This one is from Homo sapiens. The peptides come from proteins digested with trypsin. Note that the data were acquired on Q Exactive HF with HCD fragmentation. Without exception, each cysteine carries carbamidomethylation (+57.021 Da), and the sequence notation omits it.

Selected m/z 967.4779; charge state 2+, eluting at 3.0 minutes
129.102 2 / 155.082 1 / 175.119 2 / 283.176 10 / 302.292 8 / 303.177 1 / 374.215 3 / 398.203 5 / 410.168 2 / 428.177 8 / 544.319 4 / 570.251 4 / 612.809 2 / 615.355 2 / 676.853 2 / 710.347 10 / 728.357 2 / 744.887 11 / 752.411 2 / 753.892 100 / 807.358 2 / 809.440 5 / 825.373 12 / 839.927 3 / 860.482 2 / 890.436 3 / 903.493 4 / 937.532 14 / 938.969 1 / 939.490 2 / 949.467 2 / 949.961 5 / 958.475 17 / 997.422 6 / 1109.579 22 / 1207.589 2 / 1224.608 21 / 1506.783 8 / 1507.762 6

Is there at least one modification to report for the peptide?
Yes. On the peptide: deamidation on N9.

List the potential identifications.
GPTGDPGKN[Deamidated]GDKGHAGLAGAR [99%]

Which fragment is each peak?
{"y(16)^2": 753.892, "y(12)": 1109.579, "y(13)": 1224.608, "prec-18^2": 958.475, "y(10)": 937.532, "b(9)": 825.373, "y(16)-18^2": 744.887, "internal-PGK": 283.176, "b(8)": 710.347, "y(16)": 1506.783, "b(5)": 428.177, "b(11)": 997.422, "y(9)": 809.440, "internal-DPGK": 398.203, "y(6)": 544.319, "internal-PGKN[Deamidated]GD": 570.251, "y(19)^2": 890.436, "y(4)": 374.215, "y(7)": 615.355, "b(9)-18": 807.358, "b(5)-18": 410.168, "y(1)": 175.119, "y(13)^2": 612.809, "y(13)-17": 1207.589, "y(8)": 752.411, "y(14)^2": 676.853, "y(3)": 303.177, "y(20)^2": 938.969, "b(2)": 155.082}

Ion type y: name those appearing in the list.
y1, y3, y4, y6, y7, y8, y9, y10, y12, y13, y14, y16, y19 and y20.

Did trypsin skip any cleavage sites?
2, C-terminal to K8 and K12.